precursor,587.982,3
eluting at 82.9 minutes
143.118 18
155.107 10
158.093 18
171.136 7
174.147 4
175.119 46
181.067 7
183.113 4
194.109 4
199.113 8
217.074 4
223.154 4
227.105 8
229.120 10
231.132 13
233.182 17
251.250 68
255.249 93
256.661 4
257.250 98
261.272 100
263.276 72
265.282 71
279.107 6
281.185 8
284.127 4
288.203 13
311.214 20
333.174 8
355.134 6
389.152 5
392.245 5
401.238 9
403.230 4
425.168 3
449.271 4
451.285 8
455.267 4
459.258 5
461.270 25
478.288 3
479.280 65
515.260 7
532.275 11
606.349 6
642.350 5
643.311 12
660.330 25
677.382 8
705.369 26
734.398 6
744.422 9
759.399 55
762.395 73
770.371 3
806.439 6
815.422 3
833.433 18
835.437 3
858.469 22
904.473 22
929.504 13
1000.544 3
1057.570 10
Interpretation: [+304.2071]-SSPEGAAVVQEDLR (firm)
PTMs: a TMTpro tag on the N-terminus; Intensity explained: 40%; Cleavages seen: 12 of 13; Source protein: Nesprin-3 (Syne3, G3HZ73); Residues: 717-730
Matched peaks:
143.118 18 (unassigned)
155.107 10 (unassigned)
158.093 18 (y1-NH3)
171.136 7 (unassigned)
174.147 4 (unassigned)
175.119 46 (y1)
181.067 7 (unassigned)
183.113 4 (unassigned)
194.109 4 (unassigned)
199.113 8 (unassigned)
217.074 4 (unassigned)
223.154 4 (unassigned)
227.105 8 (unassigned)
229.120 10 (unassigned)
231.132 13 (unassigned)
233.182 17 (unassigned)
251.250 68 (unassigned)
255.249 93 (unassigned)
256.661 4 (unassigned)
257.250 98 (unassigned)
261.272 100 (unassigned)
263.276 72 (unassigned)
265.282 71 (unassigned)
279.107 6 (unassigned)
281.185 8 (unassigned)
284.127 4 (unassigned)
288.203 13 (y2)
311.214 20 (unassigned)
333.174 8 (unassigned)
355.134 6 (unassigned)
389.152 5 (unassigned)
392.245 5 (b1)
401.238 9 (unassigned)
403.230 4 (y3)
425.168 3 (unassigned)
449.271 4 (unassigned)
451.285 8 (a2)
455.267 4 (unassigned)
459.258 5 (unassigned)
461.270 25 (b2-H2O)
478.288 3 (unassigned)
479.280 65 (b2)
515.260 7 (unassigned)
532.275 11 (y4)
606.349 6 (unassigned)
642.350 5 (unassigned)
643.311 12 (y5-NH3)
660.330 25 (y5)
677.382 8 (a4)
705.369 26 (b4)
734.398 6 (a5)
744.422 9 (unassigned)
759.399 55 (y6)
762.395 73 (b5)
770.371 3 (unassigned)
806.439 6 (unassigned)
815.422 3 (b6-H2O)
833.433 18 (b6)
835.437 3 (unassigned)
858.469 22 (y7)
904.473 22 (b7)
929.504 13 (y8)
1000.544 3 (y9)
1057.570 10 (y10)

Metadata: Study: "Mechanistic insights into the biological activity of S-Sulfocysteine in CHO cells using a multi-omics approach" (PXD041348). The sample was prepared from Cricetulus griseus. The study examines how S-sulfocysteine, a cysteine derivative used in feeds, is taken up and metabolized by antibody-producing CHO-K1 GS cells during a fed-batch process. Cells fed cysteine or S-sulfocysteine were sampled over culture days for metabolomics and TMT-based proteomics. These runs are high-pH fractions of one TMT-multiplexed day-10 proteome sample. Recorded for this sample: run type: fraction series; strain: CHO-K1 GS; material: cells; extract: tryptic peptides, high pH reversed-phase fraction; fraction: fraction 1. The digest was prepared with trypsin. Instrument = timsTOF Pro.